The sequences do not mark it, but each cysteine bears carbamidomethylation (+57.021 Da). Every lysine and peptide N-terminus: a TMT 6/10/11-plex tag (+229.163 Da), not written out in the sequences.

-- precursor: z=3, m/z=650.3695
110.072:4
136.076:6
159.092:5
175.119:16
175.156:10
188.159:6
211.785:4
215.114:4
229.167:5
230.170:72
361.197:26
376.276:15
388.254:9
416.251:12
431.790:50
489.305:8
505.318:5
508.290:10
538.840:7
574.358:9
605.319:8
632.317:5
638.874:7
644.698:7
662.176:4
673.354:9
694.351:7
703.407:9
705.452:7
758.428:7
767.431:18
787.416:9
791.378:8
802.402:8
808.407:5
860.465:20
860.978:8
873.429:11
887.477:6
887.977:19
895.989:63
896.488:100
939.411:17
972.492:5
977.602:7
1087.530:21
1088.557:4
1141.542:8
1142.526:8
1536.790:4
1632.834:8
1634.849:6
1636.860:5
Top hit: WQEEAVDKEK
Conf.: 99%
Alternatives: nothing close
Modified residues: only the fixed ones
Monoisotopic mass: 1948.0874 Da
Intensity explained: 43%
Cleavages seen: 9 of 9
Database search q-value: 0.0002
From protein: WW domain-binding protein 4 (WBP4, Q5F457)
Location: 288-297
Taxon: Gallus gallus
Labelled peaks:
110.072:4 = unknown
136.076:6 = unknown
159.092:5 = immonium W
175.119:16 = unknown
175.156:10 = unknown
188.159:6 = unknown
211.785:4 = unknown
215.114:4 = unknown
229.167:5 = unknown
230.170:72 = whole tag
361.197:26 = unknown
376.276:15 = y1
388.254:9 = a1
416.251:12 = b1
431.790:50 = y3++
489.305:8 = y4++
505.318:5 = y2
508.290:10 = unknown
538.840:7 = y5++
574.358:9 = y6++
605.319:8 = unknown
632.317:5 = unknown
638.874:7 = y7++
644.698:7 = precursor-NH3+++
662.176:4 = unknown
673.354:9 = b3
694.351:7 = unknown
703.407:9 = y8++
705.452:7 = unknown
758.428:7 = y9-H2O++
767.431:18 = y9++
787.416:9 = b9++
791.378:8 = unknown
802.402:8 = b4
808.407:5 = unknown
860.465:20 = unknown
860.978:8 = unknown
873.429:11 = b5
887.477:6 = unknown
887.977:19 = unknown
895.989:63 = unknown
896.488:100 = unknown
939.411:17 = unknown
972.492:5 = b6
977.602:7 = y4
1087.530:21 = b7
1088.557:4 = unknown
1141.542:8 = unknown
1142.526:8 = unknown
1536.790:4 = unknown
1632.834:8 = unknown
1634.849:6 = unknown
1636.860:5 = unknown

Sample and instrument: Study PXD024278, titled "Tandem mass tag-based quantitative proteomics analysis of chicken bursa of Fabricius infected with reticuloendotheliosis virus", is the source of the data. The specimen is from Gallus gallus. Recorded for this sample: strain: specific-pathogen-free chicken; material: bursa of Fabricius; fraction: 5. The digesting enzyme was trypsin. For these measurements the instrument was Q Exactive Plus and fragmentation was done by HCD.